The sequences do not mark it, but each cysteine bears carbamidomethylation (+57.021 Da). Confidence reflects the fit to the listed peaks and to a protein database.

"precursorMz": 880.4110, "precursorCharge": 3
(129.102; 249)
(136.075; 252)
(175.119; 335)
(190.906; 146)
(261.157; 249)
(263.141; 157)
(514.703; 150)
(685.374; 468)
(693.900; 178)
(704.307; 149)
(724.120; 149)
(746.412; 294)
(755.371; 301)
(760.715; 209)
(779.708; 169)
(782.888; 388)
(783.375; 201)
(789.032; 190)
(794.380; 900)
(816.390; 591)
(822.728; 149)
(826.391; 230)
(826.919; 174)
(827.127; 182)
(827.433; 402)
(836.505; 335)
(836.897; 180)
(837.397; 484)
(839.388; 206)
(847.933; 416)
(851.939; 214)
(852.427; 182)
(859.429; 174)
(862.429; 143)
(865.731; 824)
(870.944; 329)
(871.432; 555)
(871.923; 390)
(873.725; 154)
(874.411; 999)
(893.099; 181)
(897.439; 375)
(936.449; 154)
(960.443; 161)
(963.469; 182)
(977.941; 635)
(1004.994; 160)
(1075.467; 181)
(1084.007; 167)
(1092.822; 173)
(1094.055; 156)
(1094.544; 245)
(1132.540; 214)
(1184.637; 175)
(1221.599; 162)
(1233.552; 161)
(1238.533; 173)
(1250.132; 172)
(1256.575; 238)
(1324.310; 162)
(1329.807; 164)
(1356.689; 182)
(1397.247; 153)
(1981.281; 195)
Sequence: EETPRTMTEYYQGRPDFLSYR [probable]
Monoisotopic mass: 2638.2122 Da; Error: -0.4 ppm; Matched intensity: 32%; Residues the ladder does not order: T3-E9, Y11-R14, P15-D16, F17-Y20
Ions assigned:
ion	m/z
immonium Y	136.075
y1	175.119
y5	685.374
y12++	782.888
y6-NH3	783.375
y19+++	794.380
y20+++	837.397
parent-H2O+++	874.411
y7	897.439
b16++	977.941
b9	1075.467
y10-NH3	1221.599
b10	1238.533

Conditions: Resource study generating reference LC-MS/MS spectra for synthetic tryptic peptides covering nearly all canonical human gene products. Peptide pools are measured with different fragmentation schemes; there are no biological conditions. MS/MS fragmentation: HCD. These are synthetic peptides, not a digest.